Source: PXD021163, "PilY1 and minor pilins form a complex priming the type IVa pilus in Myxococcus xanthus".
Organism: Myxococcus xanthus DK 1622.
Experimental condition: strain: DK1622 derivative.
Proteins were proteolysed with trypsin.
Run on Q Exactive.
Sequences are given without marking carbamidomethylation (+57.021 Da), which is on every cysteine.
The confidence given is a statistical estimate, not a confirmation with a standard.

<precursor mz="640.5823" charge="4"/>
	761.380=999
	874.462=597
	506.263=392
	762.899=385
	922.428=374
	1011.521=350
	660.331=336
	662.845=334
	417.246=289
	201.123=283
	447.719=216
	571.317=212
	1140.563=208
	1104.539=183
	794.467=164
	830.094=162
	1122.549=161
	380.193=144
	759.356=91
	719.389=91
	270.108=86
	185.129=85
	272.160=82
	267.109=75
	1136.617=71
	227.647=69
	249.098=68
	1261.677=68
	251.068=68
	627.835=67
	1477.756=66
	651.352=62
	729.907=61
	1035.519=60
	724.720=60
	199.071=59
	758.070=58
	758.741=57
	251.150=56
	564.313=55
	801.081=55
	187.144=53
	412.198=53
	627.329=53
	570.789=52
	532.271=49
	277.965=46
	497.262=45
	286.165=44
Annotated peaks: 417.246 y3; 532.271 y4; 660.331 y6; 761.380 y7; 874.462 y8; 1011.521 y9; 506.263 y9++; 1140.563 y10; 570.789 y10++; 627.329 y11++; 662.845 y12++; 719.389 y13++; 762.899 y14++; 758.070 y20+++; 801.081 y21+++; 830.094 y22+++; 759.356 b7; 922.428 b8; 1035.519 b9; 1122.549 b10; 497.262 y9-H2O++; 270.108 b3-H2O; 1104.539 b10-H2O; 185.129 internal LA; 201.123 internal TV; 249.098 internal EH-H2O; 251.150 internal HL; 267.109 internal EH; 272.160 internal SLA; 380.193 internal LEH; 627.835 y11++ 13C
Hits:
  ASETVRDYLSLALEHLTGADLER (99%)
Formula: C110H179N31O39
Error: +1.0 ppm
Bond coverage: 16 of 22
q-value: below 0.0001
Precursor neutral mass: 2558.300 Da